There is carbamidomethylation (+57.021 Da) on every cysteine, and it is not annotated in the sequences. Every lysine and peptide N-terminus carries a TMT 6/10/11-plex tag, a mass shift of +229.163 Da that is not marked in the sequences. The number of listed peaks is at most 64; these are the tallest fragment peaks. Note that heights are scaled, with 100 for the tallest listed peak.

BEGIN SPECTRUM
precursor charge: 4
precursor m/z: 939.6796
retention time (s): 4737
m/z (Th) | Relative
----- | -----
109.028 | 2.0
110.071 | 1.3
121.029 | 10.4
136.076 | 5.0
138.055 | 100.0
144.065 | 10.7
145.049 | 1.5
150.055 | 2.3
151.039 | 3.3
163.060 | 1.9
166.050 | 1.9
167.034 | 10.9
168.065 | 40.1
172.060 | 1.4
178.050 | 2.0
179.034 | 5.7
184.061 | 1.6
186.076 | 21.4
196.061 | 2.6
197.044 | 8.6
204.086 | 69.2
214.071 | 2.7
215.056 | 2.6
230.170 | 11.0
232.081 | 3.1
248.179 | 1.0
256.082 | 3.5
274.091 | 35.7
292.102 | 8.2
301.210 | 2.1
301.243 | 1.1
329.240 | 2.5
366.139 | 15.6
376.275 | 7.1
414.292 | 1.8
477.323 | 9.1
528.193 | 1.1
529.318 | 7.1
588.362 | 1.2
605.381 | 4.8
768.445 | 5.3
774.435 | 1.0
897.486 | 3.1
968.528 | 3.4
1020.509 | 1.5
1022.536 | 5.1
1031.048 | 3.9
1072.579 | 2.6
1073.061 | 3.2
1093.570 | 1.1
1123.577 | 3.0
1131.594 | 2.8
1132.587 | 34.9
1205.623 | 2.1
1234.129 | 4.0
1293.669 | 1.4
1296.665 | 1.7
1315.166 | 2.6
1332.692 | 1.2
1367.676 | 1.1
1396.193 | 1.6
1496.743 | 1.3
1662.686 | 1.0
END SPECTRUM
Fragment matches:
- 136.076: imm. Y
- 138.055: HexNAc fragment
- 144.065: HexNAc fragment
- 168.065: HexNAc-2H2O
- 186.076: HexNAc-H2O
- 204.086: HexNAc
- 230.170: tag ion
- 274.091: NeuAc-H2O
- 292.102: NeuAc
- 301.210: b1
- 366.139: HexHexNAc
- 376.275: y1
- 414.292: b2
- 477.323: y2
- 528.193: Hex2HexNAc
- 529.318: b3
- 588.362: y3-NH3
- 605.381: y3
- 768.445: y4
- 897.486: y5
- 968.528: y6
- 1031.048: Y0++
- 1093.570: b8
- 1131.594: y7
- 1132.587: Y1++
- 1205.623: Y1+Fuc++
- 1234.129: Y2++
- 1315.166: Y3++
- 1396.193: Y4++
Interpretation: ALDN(HexNAc3Hex4Fuc1NeuAc1)SSLYAEYQTK
How sure: 90%
Mods: an N-glycan of composition HexNAc3Hex4Fuc1NeuAc1 on N4
Chemical formula: C151[13C]8H253N23[15N]2O77
Error: +0.9 ppm
Backbone bonds with an ion: 10 of 13
Order not fixed by the main ion series: N4-L7

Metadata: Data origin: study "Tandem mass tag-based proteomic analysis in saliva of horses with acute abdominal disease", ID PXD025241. Organism: Equus caballus. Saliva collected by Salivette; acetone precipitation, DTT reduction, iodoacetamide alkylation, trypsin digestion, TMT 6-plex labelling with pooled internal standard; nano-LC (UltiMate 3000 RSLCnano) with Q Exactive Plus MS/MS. Conditions of this sample: material: saliva; mixed conditions: acute abdominal disease and healthy horses with pooled internal standard. Digestion: trypsin. Source instrument: Q Exactive Plus.